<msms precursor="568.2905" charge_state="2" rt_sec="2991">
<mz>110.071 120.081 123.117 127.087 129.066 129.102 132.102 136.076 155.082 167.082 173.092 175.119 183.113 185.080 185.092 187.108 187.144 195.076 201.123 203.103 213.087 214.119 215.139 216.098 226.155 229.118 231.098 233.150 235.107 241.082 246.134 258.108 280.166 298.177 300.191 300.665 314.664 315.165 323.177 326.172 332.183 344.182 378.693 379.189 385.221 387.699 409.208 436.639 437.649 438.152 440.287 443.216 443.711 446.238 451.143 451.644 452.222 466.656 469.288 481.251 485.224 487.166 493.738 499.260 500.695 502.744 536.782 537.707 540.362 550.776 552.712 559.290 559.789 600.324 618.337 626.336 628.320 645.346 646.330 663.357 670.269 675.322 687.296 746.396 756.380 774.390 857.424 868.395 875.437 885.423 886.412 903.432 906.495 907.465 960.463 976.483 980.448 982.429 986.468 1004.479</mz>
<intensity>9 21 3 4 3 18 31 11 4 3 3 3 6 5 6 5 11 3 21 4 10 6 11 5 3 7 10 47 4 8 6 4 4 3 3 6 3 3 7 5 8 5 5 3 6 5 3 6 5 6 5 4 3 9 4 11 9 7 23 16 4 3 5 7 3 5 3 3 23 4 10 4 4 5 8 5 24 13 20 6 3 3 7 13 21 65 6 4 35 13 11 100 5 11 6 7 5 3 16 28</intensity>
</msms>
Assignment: EVRNFQETI
Conf.: very strong
Modified residues: none; Formula: C49H78N14O17; Monoisotopic mass: 1134.5669 Da; Precursor error: -0.4 ppm; Share of listed intensity explained: 62%; Backbone bonds with an ion: 7 of 8; From protein: TNF receptor-associated factor 6 (TRAF6, Q9Y4K3); Order not fixed by the main ion series: E1-V2
Fragment annotation:
mz,ion
120.081,imm(F)
132.102,y1
201.123,a2
203.103,internal ET-CO
213.087,internal ET-H2O
215.139,y2-H2O
229.118,b2
231.098,internal ET
233.150,y2
258.108,internal QE
314.664,b5-H2O++
344.182,y3-H2O
378.693,b6-H2O++
379.189,b6-NH3++
385.221,b3
387.699,b6++
443.216,b7-H2O++
443.711,b7-NH3++
452.222,b7++
481.251,b4-H2O
493.738,b8-H2O++
499.260,b4
502.744,b8++
559.290,prec-H2O++
559.789,prec-H2O++ 13C
618.337,a5
628.320,b5-H2O
646.330,b5
746.396,a6
756.380,b6-H2O
774.390,b6
875.437,a7
885.423,b7-H2O
886.412,b7-NH3
903.432,b7
907.465,y7
976.483,a8
986.468,b8-H2O
1004.479,b8

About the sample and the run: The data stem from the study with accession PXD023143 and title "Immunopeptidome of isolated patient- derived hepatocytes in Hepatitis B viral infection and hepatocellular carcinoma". Source organism: Homo sapiens. The sample: extract: HLA-I bound peptides (immunoprecipitation). A protease was not used on the sample before the peptides were measured. For these measurements the instrument was Orbitrap Fusion Lumos and fragmentation was done by HCD.